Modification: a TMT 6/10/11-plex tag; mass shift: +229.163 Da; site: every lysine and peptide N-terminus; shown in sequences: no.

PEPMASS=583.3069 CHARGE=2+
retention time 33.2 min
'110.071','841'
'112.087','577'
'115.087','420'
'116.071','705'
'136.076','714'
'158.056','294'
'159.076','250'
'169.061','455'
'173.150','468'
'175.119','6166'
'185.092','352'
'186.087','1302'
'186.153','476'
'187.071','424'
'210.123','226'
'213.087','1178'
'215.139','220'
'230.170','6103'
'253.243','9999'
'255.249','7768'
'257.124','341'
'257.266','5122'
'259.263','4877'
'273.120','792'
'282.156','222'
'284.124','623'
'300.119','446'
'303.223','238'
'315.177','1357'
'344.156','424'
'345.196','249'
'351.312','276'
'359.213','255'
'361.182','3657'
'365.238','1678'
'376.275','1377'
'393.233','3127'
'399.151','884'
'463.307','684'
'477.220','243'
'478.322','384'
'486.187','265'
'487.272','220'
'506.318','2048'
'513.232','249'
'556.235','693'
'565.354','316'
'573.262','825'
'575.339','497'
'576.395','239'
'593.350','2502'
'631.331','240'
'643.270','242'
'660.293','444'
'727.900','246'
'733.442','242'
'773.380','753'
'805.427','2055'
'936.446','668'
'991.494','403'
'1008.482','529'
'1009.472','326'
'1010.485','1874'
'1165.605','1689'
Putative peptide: YLSPDADR
Posterior probability: 0.99
Molecular formula: C48[13C]4H81N12[15N]O17
Theoretical neutral mass: 1164.5978 Da
Share of listed intensity explained: 45%
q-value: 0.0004
Observed mass: 1164.599 Da
Peak annotations: {"y(1)": 175.119, "cleaved tag": 230.170, "y(3)": 361.182, "b(1)": 393.233, "b(3)": 593.350, "b(5)": 805.427, "b(2)": 506.318, "precursor": 1165.605, "a(1)": 365.238, "int. PDAD": 399.151, "y(5)": 573.262, "y(2)-NH3": 273.120, "y(7)": 773.380, "immonium Y": 136.076, "y(5)-NH3": 556.235, "int. PDA": 284.124, "immonium R-NH3": 112.087, "b(3)-H2O": 575.339, "int. SPD": 300.119, "y(6)": 660.293, "y(3)-NH3": 344.156, "b(7)": 991.494, "a(2)": 478.322, "a(3)": 565.354, "y(6)-NH3": 643.270}

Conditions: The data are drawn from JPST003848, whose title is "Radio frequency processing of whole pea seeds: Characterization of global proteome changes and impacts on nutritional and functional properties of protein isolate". Derived from Lathyrus oleraceus subsp. oleraceus. The sample: material: seed protein isolate. The enzyme used for digestion was trypsin. Instrument used: Q Exactive.